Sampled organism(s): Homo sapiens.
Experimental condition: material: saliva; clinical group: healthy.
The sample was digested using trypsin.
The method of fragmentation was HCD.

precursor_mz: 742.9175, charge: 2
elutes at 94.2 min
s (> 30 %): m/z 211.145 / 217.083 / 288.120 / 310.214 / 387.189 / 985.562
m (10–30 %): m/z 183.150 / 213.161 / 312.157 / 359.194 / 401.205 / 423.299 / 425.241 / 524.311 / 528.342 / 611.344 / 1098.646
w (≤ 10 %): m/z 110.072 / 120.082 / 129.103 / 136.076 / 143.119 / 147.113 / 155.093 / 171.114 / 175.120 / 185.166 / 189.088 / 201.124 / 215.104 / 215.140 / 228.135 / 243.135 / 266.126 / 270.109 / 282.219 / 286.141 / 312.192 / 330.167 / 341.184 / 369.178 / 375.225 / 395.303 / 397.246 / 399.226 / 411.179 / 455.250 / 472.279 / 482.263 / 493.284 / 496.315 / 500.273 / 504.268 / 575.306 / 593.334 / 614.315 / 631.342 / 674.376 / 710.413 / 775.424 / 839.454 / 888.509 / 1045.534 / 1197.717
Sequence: TDAVLPLTVAEVQ[Deamidated]K, 0.99
Mods: deamidation on Q13 | Elemental formula: C66H113N15O23 | Calculated mass: 1483.8134 Da | Precursor error: +4.8 ppm | Bonds covered: 11 of 13 | Organism: Homo sapiens | Residues the ladder does not order: T1-D2, V12-Q13
Marked peaks: 147.11 y1, 375.23 y3, 504.27 y4, 575.31 y5, 674.38 y6, 775.42 y7, 888.51 y8, 985.56 y9, 493.28 y9++, 1098.65 y10, 1197.72 y11, 217.08 b2, 288.12 b3, 387.19 b4, 500.27 b5, 710.41 b7, 129.10 y1-H2O, 270.11 b3-H2O, 369.18 b4-H2O, 482.26 b5-H2O, 189.09 a2, 359.19 a4, 472.28 a5, 143.12 internal AV-CO, 171.11 internal AV, 183.15 internal LP-CO, 185.17 internal VL-CO, 201.12 internal TV, 211.15 internal LP, 213.16 internal VL, 215.14 internal LT, 286.14 internal DAV, 310.21 internal VLP, 312.19 internal PLT, 399.23 internal DAVL, 401.21 internal TVAE, 423.30 internal VLPL, 611.34 internal PLTVAE